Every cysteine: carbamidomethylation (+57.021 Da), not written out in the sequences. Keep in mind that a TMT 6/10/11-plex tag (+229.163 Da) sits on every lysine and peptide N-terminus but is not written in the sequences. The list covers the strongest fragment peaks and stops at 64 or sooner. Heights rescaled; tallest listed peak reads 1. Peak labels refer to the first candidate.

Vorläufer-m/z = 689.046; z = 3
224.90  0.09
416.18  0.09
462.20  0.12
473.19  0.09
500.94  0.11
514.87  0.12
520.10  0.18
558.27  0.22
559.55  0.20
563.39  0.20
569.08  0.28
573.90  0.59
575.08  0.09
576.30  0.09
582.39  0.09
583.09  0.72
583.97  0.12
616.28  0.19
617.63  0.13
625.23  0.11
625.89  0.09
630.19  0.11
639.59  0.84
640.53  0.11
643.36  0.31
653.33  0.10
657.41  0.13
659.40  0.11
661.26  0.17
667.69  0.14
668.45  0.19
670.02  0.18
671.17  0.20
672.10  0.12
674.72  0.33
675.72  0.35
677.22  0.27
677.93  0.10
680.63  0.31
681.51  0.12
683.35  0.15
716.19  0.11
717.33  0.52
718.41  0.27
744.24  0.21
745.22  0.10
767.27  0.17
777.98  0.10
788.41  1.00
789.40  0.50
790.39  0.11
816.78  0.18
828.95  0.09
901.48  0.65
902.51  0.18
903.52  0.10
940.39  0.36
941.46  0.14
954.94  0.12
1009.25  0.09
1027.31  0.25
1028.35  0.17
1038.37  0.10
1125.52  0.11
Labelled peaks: 416.18 y3, 616.28 y5, 717.33 y6, 788.41 y7, 901.48 y8, 1125.52 y10, 563.39 y10++, 661.26 y12++, 558.27 b4, 744.24 b6, 940.39 b8, 583.09 b10++, 639.59 b11++, 674.72 b12++, 573.90 b10-H2O++, 473.19 a3, 718.41 y6 iso1, 745.22 b6 iso1, 789.40 y7 iso1, 902.51 y8 iso1, 941.46 b8 iso1
Sequence: AEAGEGPVSHLATTVLQR, 0.99
Modified residues: only the fixed ones; Calculated mass: 2064.1167 Da; Matched intensity: 54%; Source protein: Microsomal triglyceride transfer protein large subunit (Mttp, O08601); Taxon: Mus musculus; Neutral mass: 2064.116 Da; Cleavage: one end was not made by the enzyme

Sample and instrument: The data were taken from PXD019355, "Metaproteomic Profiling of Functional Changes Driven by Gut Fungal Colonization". The sample was prepared from Mus musculus. Gnotobiotic mice were colonized with a bacterial consortium, a fungal consortium, both, or kept germ-free to study how gut fungi change the host proteome. Jejunal tissue was analysed with TMT 6-plex labelling, with several samples mixed in each run. Protein digestion was performed with trypsin. Which instrument and fragmentation? Orbitrap Fusion Lumos and CID. MS2 resolution: low (0.5 m/z tolerance).